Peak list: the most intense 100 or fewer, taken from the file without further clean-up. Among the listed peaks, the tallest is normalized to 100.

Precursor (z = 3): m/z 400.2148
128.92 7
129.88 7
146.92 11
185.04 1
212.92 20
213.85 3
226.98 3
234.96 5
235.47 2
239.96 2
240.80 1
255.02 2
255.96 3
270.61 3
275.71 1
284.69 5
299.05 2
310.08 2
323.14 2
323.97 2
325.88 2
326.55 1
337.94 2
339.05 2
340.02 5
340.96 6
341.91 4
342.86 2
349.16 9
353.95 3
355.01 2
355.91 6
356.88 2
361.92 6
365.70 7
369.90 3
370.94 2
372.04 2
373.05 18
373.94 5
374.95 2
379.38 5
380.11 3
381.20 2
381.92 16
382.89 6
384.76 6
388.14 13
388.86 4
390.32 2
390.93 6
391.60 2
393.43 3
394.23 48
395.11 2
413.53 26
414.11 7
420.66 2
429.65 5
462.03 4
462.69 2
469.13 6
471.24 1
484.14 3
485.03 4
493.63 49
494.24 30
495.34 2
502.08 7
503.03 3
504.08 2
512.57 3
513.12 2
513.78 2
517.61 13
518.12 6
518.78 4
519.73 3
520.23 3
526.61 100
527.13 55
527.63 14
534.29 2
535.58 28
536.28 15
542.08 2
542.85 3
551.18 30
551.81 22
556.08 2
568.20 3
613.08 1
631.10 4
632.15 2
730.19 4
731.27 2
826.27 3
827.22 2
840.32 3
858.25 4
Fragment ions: 146.92 y1, 234.96 b2, 349.16 b6²⁺, 373.05 y3, 373.94 y3 isotope, 394.23 precursor-H2O³⁺, 413.53 b7²⁺, 502.08 y4, 503.03 y4 isotope, 517.61 b9-H2O²⁺, 526.61 b9²⁺, 568.20 b5, 631.10 y5, 632.15 y5 isotope, 826.27 b7, 827.22 b7 isotope
Call: SFVAYEELIK
Match confidence: 50%
Measured neutral mass: 1197.623 Da

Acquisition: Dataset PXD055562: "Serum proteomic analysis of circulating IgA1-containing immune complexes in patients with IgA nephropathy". Organism(s): Homo sapiens. Sample details: material: blood serum; extract: polymeric IgA1 fraction. Enzyme: trypsin. Analysis was carried out on LTQ Orbitrap Velos. Expect fragment mass errors of up to 0.5 m/z.